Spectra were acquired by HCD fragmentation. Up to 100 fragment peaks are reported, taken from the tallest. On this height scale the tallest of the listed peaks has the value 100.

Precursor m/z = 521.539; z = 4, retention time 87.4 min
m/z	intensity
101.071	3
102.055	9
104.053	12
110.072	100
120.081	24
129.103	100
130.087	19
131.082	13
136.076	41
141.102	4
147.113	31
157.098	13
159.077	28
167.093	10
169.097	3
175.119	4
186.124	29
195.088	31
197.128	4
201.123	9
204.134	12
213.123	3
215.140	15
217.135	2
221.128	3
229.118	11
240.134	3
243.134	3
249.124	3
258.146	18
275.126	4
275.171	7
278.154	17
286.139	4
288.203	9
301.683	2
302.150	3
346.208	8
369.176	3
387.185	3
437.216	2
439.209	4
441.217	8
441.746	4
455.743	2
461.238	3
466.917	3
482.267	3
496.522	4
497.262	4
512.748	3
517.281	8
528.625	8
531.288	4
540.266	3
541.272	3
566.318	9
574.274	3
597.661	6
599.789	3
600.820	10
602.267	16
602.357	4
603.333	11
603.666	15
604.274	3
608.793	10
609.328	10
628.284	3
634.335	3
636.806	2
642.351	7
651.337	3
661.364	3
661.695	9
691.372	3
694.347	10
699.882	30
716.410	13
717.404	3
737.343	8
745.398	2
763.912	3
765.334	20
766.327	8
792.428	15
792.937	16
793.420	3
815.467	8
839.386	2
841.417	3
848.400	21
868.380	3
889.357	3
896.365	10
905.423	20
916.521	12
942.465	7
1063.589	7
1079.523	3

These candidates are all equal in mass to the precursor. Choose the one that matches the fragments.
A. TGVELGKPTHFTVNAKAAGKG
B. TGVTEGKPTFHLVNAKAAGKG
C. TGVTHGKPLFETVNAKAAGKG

TGVELGKPTHFTVNAKAAGKG, option A.

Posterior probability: 0.99
Identified fragments: 110.072 -> imm(H), 699.882 -> y14 2+, 186.124 -> y2-H2O, 159.077 -> b2, 120.081 -> imm(F), 258.146 -> b3, 792.937 -> y16 2+ iso1, 792.428 -> y16 2+, 716.410 -> y8, 131.082 -> y3 2+, 916.521 -> y10, 204.134 -> y2, 609.328 -> y18 3+, 600.820 -> y12 2+, 566.318 -> y17 3+, 102.055 -> imm(E), 517.281 -> precursor-NH3 4+, 815.467 -> y9, 528.625 -> y16 3+, 642.351 -> y19 3+, 1063.589 -> y11, 286.139 -> int(GVE), 602.357 -> y7, 661.364 -> y20 3+, 466.917 -> y14 3+, 387.185 -> b4, 482.267 -> b5-H2O, 240.134 -> b3-H2O, 651.337 -> y13 2+, 369.176 -> b4-H2O, 763.912 -> y15 2+, 691.372 -> y14-NH3 2+, 301.683 -> y7 2+